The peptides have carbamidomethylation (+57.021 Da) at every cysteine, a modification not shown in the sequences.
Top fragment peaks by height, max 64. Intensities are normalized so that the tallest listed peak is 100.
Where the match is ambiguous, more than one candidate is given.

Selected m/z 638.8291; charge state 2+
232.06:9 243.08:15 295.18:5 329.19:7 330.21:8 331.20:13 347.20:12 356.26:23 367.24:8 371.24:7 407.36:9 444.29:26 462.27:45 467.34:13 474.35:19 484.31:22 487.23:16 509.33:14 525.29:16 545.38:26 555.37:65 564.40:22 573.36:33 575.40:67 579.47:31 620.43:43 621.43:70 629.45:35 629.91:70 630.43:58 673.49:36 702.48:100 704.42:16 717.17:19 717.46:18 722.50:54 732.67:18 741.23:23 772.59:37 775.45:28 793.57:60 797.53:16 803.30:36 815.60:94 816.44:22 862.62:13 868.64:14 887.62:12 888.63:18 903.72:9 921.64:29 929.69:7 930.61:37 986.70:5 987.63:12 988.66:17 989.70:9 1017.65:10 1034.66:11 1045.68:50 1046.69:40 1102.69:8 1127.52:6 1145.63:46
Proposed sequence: [+43.0058]-AQLQAFLDSQL [85%]
Formula: C56H89N15O19
Error: -1.8 ppm
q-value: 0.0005
From protein: Thioredoxin (BAE27_12765, A0A1E7YK87)
Protein positions: 98-108
Organism: Acidithiobacillus caldus
Residues the ladder does not order: A1-Q2
Labelled peaks: 702.48 b6, 815.60 b7, 629.91 prec-H2O++, 575.40 y5, 555.37 b5, 793.57 y7, 722.50 y6, 1145.63 b10, 462.27 y4, 930.61 b8, 921.64 y8, 444.29 y4-H2O, 356.26 b3, 484.31 b4, 816.44 b7 isotope, 797.53 b7-H2O, 243.08 b2, 467.34 b4-NH3, 347.20 y3, 1034.66 y9, 1017.65 b9, 330.21 y3-NH3, 329.19 y3-H2O, 1127.52 b10-H2O

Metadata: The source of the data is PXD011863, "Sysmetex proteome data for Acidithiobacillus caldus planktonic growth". The sample material stems from Acidithiobacillus caldus. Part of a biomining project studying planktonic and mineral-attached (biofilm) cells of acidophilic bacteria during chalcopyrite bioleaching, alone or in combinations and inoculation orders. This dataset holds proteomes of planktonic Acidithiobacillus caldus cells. Sample details: material: planktonic cells. Proteins were proteolysed with trypsin. Instrument for these spectra: LTQ Orbitrap Elite. Fragment tolerance: 0.5 m/z.